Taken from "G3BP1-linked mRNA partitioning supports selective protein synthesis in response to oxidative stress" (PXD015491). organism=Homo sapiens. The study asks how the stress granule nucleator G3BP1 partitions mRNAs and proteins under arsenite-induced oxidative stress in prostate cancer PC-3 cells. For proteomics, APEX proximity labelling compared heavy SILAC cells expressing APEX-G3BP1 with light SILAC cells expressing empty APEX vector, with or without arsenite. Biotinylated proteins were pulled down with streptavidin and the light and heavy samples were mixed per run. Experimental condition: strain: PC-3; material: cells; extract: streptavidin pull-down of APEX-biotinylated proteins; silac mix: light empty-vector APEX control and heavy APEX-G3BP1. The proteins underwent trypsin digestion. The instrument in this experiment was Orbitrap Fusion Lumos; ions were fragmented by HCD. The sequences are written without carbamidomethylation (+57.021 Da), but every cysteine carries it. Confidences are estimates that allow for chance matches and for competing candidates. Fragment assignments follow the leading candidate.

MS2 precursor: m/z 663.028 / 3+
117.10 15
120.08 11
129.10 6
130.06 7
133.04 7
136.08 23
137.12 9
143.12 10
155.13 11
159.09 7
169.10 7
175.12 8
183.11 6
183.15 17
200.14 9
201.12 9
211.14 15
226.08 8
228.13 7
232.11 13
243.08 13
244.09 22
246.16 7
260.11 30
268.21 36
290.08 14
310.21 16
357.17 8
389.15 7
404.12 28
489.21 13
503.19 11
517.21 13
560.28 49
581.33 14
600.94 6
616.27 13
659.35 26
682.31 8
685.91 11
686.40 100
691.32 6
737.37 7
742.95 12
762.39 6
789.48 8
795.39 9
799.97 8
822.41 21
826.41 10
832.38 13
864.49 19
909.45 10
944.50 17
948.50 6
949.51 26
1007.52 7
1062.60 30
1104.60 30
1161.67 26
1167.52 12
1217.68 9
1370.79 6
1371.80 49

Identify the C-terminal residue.
Lysine, symbol K.

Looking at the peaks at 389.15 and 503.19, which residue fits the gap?
The difference is 114.04, which corresponds to asparagine (N), residue mass 114.04.

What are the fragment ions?
y1 = 155.13; y2 = 268.21; y7 = 789.48; y8 = 949.51; y9 = 1062.60; y10 = 1161.67; y10 2+ = 581.33; y12 = 1371.80; y12 2+ = 686.40; y13 2+ = 742.95; y14 2+ = 799.97; y15 2+ = 864.49; y16 2+ = 944.50; b2 = 260.11; b3 = 389.15; b4 = 503.19; b5 = 616.27; b7 = 826.41; y1-H2O = 137.12; a2 = 232.11; internal IP-CO = 183.15; internal NI-CO = 200.14; internal IP = 211.14; internal EN-H2O = 226.08; internal NI = 228.13; internal EN = 244.09; internal CE = 290.08; internal PIV = 310.21; internal ENI = 357.17; internal CEN = 404.12; internal CENI = 517.21; imm(C(cam)) = 133.04

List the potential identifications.
VCENIPIVLCGNK(+8.01)VDIK(+8.01), probability 99%

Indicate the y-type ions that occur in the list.
y1, y2, y7, y8, y9, y10, y12, y13, y14, y15 and y16.

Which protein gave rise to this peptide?
GTP-binding nuclear protein Ran (RAN, P62826), residues 111 to 127.

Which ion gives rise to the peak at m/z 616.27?
The ion at m/z 616.27 is b5, corresponding to the first 5 residues (VCENI), charge 1+.

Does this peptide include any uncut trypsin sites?
Zero missed sites.